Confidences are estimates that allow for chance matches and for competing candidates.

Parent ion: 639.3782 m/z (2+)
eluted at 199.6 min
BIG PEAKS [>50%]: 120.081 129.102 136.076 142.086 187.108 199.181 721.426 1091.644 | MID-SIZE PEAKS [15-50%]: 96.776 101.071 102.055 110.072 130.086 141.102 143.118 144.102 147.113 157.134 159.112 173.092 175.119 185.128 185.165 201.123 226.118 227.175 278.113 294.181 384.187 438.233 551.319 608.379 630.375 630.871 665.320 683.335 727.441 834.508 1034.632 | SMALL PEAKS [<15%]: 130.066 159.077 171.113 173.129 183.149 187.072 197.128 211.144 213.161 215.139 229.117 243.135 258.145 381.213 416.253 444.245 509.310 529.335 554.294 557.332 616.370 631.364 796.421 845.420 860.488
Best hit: K(cm)GSLLGIIGSFK, leaning, 75%
Interpreted peaks:
- 147.113: y1 +K
- 294.181: y2 +F
- 381.213: y3 +S
- 438.233: y4 +G
- 551.319: y5 +I
- 721.426: y7 +GI
- 834.508: y8 +L
- 1034.632: y10 +SL
- 1091.644: y11 +G
- 444.245: b4
- 557.332: b5 +L
- 727.441: b7 +GI
- 129.102: y1-18
- 130.086: y1-17
- 226.118: b2-18
- 159.112: a1
- 416.253: a4
- 529.335: a5
- 630.375: precursor-18^2
- 630.871: precursor-17^2
- 258.145: internal GSL
- 120.081: Imm-F
- 631.364: precursor-17^2+i

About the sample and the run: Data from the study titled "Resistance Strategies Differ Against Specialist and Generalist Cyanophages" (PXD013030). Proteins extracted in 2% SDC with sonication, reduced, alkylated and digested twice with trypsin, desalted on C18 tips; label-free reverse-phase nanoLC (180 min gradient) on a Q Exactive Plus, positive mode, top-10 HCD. Recorded for this sample: organism: Synechococcus; treatment: cyanophage infection. Cleaved with trypsin. Frag. method: HCD.